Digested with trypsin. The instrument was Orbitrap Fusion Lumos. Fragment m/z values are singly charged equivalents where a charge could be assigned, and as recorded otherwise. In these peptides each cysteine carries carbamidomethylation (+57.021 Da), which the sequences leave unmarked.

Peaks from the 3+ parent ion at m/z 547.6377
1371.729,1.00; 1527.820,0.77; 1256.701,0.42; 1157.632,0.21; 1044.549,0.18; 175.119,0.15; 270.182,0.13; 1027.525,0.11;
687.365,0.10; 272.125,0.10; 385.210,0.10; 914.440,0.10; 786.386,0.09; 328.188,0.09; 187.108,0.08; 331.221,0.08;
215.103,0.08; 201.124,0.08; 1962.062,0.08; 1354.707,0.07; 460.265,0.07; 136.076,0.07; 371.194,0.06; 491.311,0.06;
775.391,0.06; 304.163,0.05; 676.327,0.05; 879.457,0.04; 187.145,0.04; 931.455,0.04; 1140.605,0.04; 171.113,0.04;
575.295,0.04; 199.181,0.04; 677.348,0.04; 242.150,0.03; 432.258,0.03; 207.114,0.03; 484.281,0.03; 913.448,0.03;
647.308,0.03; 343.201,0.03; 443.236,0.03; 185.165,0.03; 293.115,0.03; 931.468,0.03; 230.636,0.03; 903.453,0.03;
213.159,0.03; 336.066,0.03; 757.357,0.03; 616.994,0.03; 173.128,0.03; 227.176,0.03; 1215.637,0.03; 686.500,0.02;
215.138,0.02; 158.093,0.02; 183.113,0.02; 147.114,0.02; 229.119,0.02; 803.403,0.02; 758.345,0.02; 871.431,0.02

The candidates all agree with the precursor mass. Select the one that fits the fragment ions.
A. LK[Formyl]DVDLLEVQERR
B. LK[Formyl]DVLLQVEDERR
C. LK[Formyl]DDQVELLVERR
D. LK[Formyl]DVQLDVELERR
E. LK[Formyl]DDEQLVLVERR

The answer is B. The b and y ion matches total 11 for A, 15 for B, 9 for C, 11 for D and 9 for E.

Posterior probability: 90%
Marked peaks: 175.119 = y1, 331.221 = y2, 460.265 = y3, 230.636 = y3++, 575.295 = y4, 803.403 = y6, 931.455 = y7, 1044.549 = y8, 1157.632 = y9, 1256.701 = y10, 1371.729 = y11, 1527.820 = y12, 270.182 = b2, 385.210 = b3, 484.281 = b4, 158.093 = y1-NH3, 443.236 = y3-NH3, 913.448 = y7-H2O, 914.440 = y7-NH3, 1027.525 = y8-NH3, 1140.605 = y9-NH3, 1354.707 = y11-NH3, 185.165 = int. VL-CO, 187.108 = int. DV-CO, 199.181 = int. LL-CO, 201.124 = int. VE-CO, 213.159 = int. VL, 215.103 = int. DV, 227.176 = int. LL, 229.119 = int. VE, 242.150 = int. LQ, 272.125 = int. K[Formyl]D, 328.188 = int. DVL, 371.194 = int. K[Formyl]DV